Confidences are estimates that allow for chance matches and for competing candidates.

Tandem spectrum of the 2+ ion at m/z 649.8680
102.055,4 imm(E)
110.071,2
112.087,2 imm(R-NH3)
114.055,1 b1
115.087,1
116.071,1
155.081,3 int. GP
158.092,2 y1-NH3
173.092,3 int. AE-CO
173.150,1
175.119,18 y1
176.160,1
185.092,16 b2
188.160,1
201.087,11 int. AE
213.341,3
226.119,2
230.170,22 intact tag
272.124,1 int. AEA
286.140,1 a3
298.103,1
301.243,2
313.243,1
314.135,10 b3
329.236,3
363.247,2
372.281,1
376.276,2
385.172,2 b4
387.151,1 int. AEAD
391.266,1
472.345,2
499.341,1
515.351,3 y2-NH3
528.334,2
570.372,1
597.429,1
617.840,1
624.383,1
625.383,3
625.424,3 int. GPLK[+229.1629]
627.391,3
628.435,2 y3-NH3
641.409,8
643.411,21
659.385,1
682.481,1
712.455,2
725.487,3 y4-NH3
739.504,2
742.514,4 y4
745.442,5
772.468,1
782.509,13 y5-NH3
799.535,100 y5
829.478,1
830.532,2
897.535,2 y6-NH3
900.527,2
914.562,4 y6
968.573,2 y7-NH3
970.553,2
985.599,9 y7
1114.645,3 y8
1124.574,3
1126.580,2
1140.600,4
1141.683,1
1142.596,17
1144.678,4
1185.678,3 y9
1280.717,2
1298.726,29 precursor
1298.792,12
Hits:
#1 [+42.0106]-AAEADGPLK[+229.1629]R - very strong
Mods: acetylation on the N-terminus and a TMT 6/10/11-plex tag on K9
Calculated mass: 1297.7193 Da
Precursor mass error: +1.6 ppm
Matched intensity: 68%
Protein match: Mannose-P-dolichol utilization defect 1 protein (MPDU1, O75352)
Residues: 2-11
Protein's organism: Homo sapiens

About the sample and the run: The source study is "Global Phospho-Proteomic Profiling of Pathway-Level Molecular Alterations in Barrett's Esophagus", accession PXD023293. The sample is from Homo sapiens. Recorded for this sample: material: esophageal biopsy; multiplexed: Barrett's esophagus, paired adjacent normal and non-Barrett's control biopsies. Protease: trypsin. Mass spectrometer used: Q Exactive HF-X. Processing: isotope clusters collapsed and converted to charge 1; other peaks left as measured.